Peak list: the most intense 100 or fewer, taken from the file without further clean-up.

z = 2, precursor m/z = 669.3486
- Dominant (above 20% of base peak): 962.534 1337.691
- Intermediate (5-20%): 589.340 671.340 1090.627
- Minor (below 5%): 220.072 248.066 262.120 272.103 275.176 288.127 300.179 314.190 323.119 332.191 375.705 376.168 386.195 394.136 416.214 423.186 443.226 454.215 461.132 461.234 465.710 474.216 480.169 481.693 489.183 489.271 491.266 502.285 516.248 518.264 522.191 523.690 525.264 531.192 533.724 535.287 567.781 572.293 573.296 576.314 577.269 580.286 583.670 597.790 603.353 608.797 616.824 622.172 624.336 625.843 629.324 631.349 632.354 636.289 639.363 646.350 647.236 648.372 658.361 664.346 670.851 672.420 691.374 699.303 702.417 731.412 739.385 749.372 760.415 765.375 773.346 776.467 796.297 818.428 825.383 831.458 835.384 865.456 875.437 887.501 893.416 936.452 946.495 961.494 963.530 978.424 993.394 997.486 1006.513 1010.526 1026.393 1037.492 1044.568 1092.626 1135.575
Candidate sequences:
* SC[+57.0215]KPYISGIQGK - confident, 99%
Molecular formula: C58H96N16O18S; Intensity explained: 68%; Bond coverage: 8 of 11; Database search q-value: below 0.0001; Protein: Phospholipid/glycerol acyltransferase domain-containing protein (SAMN05444388_101869, A0A1M5HHW2); Protein positions: 98-109; Taxon: Flavobacterium johnsoniae
Identified fragments: [(220.07, "a2"), (248.07, "b2"), (332.19, "y3"), (376.17, "b3"), (518.26, "internal PYISG"), (567.78, "b10^2"), (572.29, "y6-NH3"), (573.30, "y6-NH3 13C"), (589.34, "y6"), (616.82, "y11-H2O^2"), (625.84, "y11^2"), (631.35, "internal PYISGI"), (636.29, "b5"), (702.42, "y7"), (749.37, "b6"), (893.42, "b8"), (962.53, "y9"), (963.53, "y9 13C"), (1006.51, "b9"), (1090.63, "y10"), (1337.69, "p")]

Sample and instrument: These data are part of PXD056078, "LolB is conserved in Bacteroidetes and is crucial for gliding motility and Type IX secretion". The sample was taken from Flavobacterium johnsoniae. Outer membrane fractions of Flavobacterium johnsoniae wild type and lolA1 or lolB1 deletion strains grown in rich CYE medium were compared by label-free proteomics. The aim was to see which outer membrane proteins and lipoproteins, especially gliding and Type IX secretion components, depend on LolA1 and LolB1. Cleaved with trypsin. MS/MS acquired on timsTOF Pro.